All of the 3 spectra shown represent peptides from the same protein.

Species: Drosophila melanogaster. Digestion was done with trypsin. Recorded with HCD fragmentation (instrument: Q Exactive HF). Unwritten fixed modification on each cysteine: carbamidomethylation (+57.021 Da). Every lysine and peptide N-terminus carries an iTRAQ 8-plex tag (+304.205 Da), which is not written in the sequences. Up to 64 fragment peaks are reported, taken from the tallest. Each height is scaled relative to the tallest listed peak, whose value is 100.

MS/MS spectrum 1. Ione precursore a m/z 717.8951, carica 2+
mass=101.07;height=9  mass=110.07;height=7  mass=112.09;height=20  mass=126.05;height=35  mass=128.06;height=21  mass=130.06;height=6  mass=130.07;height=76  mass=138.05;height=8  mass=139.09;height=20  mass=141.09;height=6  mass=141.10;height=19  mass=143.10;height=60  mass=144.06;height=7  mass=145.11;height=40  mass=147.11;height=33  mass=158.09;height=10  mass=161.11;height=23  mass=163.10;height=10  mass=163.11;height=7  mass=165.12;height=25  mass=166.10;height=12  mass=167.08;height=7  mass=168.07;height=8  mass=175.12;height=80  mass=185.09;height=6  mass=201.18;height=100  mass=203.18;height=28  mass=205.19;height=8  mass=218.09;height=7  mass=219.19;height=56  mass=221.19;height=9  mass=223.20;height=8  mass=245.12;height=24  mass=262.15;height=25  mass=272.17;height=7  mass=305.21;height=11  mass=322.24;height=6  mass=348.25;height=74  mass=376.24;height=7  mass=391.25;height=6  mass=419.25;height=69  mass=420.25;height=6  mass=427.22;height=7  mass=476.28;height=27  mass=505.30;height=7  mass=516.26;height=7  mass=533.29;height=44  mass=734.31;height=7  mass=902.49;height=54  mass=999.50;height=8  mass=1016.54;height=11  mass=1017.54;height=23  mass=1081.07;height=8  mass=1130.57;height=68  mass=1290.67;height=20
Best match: NNPSLETISR
Conf.: 99%
Interpreted peaks: immonium R-NH3 112.09 | y1-NH3 158.09 | y1 175.12 | y2-NH3 245.12 | y2 262.15 | a1 391.25 | b1 419.25 | internal PSLE 427.22 | y4 476.28 | a2 505.30 | b2-NH3 516.26 | b2 533.29 | y8 902.49 | y9-NH3 999.50 | y9 1016.54

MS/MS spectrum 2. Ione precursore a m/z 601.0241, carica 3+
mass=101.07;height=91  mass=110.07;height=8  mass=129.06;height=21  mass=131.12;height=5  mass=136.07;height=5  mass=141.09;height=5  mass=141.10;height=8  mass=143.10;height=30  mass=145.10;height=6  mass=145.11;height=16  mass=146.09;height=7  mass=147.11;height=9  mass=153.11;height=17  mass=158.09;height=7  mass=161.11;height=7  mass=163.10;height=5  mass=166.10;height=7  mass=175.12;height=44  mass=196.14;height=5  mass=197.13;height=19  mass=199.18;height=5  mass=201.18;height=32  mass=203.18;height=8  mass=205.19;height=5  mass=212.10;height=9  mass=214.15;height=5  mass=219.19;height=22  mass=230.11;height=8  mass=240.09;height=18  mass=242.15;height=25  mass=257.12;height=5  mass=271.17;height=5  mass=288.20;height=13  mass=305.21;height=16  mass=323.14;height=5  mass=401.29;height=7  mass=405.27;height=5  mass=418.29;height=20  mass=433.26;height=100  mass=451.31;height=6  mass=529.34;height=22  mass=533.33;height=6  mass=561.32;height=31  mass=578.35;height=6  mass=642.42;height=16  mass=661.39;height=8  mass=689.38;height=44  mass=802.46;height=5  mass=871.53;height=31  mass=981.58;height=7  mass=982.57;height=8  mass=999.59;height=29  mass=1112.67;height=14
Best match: QQQIQTQLQILR
Conf.: 99%
Interpreted peaks: immonium Q 101.07 | y1-NH3 158.09 | y1 175.12 | internal QT-H2O 212.10 | internal QI-CO 214.15 | internal QT 230.11 | internal QI 242.15 | internal QQ 257.12 | y2-NH3 271.17 | y2 288.20 | y3 401.29 | a1 405.27 | b1 433.26 | y4 529.34 | a2 533.33 | b2 561.32 | y5 642.42 | a3 661.39 | b3 689.38 | b4 802.46 | y7 871.53 | y8-H2O 981.58 | y8-NH3 982.57 | y8 999.59 | y9 1112.67

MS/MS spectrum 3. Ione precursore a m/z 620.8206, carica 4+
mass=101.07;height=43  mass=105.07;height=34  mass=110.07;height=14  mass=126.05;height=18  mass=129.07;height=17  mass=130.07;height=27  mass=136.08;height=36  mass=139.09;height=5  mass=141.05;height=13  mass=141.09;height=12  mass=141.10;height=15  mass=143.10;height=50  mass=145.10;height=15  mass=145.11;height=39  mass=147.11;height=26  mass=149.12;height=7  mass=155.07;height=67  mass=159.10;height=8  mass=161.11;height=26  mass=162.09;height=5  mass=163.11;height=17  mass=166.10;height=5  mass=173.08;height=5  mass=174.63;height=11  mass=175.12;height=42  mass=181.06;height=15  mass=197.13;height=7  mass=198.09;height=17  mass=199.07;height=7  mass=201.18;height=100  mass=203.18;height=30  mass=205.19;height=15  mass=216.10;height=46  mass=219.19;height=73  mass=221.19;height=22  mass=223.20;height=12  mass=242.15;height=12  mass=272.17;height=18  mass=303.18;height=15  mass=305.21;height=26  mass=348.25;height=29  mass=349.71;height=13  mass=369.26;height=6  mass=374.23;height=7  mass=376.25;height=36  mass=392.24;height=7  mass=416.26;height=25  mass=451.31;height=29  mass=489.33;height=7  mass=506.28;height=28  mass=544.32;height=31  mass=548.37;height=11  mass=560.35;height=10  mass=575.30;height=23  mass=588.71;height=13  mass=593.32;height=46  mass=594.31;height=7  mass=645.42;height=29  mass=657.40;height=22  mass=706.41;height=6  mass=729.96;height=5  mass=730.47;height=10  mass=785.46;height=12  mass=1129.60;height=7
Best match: SNSLSQSQSQSQEQLQLQR
Conf.: 99%
Interpreted peaks: immonium Q 101.07 | y1 175.12 | y2 303.18 | whole tag 305.21 | b1 392.24 | y3 416.26 | b2 506.28 | y4 544.32 | b3-H2O 575.30 | b3 593.32 | y5 657.40 | b4 706.41 | y6 785.46 | y9 1129.60

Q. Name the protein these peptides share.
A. Accessory gland protein Acp36DE (Acp36DE, Q9V3R1).

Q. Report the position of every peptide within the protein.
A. NNPSLETISR (163-172), QQQIQTQLQILR (255-266), SNSLSQSQSQSQEQLQLQR (529-547).

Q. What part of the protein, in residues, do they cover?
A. covered=41; length=912 residues; coverage=4%